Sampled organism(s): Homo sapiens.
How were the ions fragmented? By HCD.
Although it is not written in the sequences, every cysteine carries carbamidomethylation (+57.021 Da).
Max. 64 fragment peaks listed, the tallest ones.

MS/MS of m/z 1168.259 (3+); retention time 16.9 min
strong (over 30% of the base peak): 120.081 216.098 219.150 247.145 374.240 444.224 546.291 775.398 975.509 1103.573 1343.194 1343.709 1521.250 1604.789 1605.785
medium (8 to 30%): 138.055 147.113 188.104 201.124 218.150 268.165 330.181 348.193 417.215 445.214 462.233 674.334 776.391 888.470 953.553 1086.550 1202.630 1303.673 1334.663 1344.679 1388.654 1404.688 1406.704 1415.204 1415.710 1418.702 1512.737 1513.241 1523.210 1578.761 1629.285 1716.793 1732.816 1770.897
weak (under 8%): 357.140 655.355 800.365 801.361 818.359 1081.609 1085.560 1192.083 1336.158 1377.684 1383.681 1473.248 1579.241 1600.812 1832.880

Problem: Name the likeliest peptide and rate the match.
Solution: FVTNPDGSPAYRVPVAVQGEDTVQSLTQGDGVAK
Conf.: 0.99

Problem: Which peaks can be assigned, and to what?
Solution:
F immonium: 120.081
y1: 147.113
int. TN-28: 188.104
y2-17: 201.124
int. TN: 216.098
y2: 218.150
a2: 219.150
b2: 247.145
int. PVA: 268.165
b3-18: 330.181
b3: 348.193
int. PDGS: 357.140
y4: 374.240
b4-18: 444.224
b4-17: 445.214
b4: 462.233
y6: 546.291
y7: 674.334
y8: 775.398
b8-18: 800.365
b8: 818.359
y9: 888.470
y10: 975.509
y11-18: 1085.560
y11-17: 1086.550
y11: 1103.573
b23-17(2+): 1192.083
y12: 1202.630
y13: 1303.673
y26-17(2+): 1334.663
y26(2+): 1343.194
y27-18(2+): 1377.684
b13: 1404.688
b27-17(2+): 1406.704
b27(2+): 1415.204
b27(2+)+i: 1415.710
y14: 1418.702
y30-17(2+): 1512.737
y30-17(2+)+i: 1513.241
y30(2+): 1521.250
b15: 1600.812
y16: 1604.789
y16+i: 1605.785
y17: 1732.816
b17: 1770.897

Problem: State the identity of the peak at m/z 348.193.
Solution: The annotation at m/z 348.193 is b3, which stands for the first 3 residues (FVT), charge 1+.

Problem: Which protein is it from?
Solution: Complement C3 (C3, P01024), residues 375 to 408.

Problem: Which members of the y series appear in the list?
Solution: y1, y2, y4, y6, y7, y8, y9, y10, y11, y12, y13, y14, y16, y17, y26 and y30.